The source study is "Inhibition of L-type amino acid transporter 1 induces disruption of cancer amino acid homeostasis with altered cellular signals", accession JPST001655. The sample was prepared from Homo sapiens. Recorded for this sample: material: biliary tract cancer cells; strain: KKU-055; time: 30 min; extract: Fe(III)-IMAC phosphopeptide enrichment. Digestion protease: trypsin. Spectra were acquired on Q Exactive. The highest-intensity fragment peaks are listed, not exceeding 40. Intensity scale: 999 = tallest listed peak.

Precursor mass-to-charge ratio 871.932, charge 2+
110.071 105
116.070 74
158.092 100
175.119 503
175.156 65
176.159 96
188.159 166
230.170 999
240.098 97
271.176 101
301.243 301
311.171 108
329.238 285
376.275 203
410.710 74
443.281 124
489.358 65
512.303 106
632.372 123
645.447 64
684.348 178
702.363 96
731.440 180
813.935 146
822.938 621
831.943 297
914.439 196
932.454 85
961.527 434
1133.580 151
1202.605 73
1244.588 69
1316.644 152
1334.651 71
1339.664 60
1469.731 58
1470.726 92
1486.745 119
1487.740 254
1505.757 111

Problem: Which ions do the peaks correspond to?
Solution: 158.09 [y1-NH3] | 175.12 [y1] | 230.17 [cleaved tag] | 271.18 [y2-NH3] | 301.24 [a1] | 329.24 [b1] | 443.28 [b2] | 512.30 [b3-H3PO4] | 632.37 [y6] | 684.35 [b5-H3PO4] | 731.44 [y7] | 822.94 [precursor-H3PO4++] | 914.44 [b7-H3PO4] | 961.53 [y9] | 1133.58 [y11] | 1202.61 [y12-H3PO4] | 1244.59 [b11-H3PO4] | 1316.64 [y13-H3PO4]

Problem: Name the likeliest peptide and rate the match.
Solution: (tmt)-VNS(ph)GDTEVGSSLLR
ID confidence: near certain, 99%

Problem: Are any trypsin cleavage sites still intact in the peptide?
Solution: No site was missed.